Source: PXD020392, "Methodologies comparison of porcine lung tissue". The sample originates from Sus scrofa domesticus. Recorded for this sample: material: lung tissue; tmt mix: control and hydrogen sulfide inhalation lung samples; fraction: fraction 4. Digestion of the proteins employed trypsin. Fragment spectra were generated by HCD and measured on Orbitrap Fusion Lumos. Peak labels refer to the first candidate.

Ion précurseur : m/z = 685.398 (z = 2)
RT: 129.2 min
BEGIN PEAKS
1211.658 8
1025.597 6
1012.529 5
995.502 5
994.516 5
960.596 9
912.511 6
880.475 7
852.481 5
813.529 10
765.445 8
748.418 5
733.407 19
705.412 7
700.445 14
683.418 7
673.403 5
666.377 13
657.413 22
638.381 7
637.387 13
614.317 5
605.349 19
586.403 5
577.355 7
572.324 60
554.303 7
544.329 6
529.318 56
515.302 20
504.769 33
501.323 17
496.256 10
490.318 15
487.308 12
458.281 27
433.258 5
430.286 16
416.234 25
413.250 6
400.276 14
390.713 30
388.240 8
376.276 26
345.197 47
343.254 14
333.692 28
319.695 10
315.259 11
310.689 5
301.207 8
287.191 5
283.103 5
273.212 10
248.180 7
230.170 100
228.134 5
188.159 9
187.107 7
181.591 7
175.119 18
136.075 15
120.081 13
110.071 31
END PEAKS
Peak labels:
120.08,Imm-F
230.17,cleaved tag
345.20,b1
376.28,y1
430.29,a2
458.28,b2
490.32,y2
577.36,a3
605.35,b3
637.39,y3
705.41,a4
733.41,b4
748.42,y4-NH3
765.45,y4
852.48,a5
880.48,b5
912.51,y5
994.52,b6
1025.60,y6
Plausible peptides:
- (tmt)-DLFQFNK(tmt), almost certain, 99%
Modifications: a TMT 6/10/11-plex tag on the N-terminus and a TMT 6/10/11-plex tag on K7; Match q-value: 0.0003; Residues the ladder does not order: none